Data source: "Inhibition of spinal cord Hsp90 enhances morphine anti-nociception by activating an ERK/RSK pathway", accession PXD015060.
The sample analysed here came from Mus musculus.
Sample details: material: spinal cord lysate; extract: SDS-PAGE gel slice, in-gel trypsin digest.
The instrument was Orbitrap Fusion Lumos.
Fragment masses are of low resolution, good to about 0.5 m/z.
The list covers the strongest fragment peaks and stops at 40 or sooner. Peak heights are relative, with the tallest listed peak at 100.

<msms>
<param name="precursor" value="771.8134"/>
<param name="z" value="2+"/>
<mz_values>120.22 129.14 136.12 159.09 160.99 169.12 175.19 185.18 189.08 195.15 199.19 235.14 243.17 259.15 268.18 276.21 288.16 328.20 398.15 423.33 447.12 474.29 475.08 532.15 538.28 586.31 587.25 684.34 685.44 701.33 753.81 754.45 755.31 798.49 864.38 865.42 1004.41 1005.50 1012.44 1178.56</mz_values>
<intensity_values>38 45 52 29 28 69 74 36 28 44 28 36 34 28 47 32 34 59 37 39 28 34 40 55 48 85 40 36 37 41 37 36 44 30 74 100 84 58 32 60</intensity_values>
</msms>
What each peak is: imm F 120.22 | imm Y 136.12 | y1 175.19 | a2 185.18 | b2-H2O 195.15 | y2-NH3 259.15 | y2 276.21 | b3 328.20 | y3 423.33 | a4 447.12 | b4 475.08 | b5 532.15 | y4 586.31 | y4 M+1 587.25 | y5 701.33 | y6 864.38
Best candidate: (pyro)-QTDFGM(ox)YDYFTR
Match probability: 0.99
Competing matches: nothing close
Elemental formula: C70H91N15O23S
Precursor mass error: -0.7 ppm
Share of listed intensity explained: 42%
Cleavages seen: 9 of 11
Protein match: Phosphatidylinositol 4-kinase alpha (Pi4ka, E9Q3L2)
Residues: 1914-1925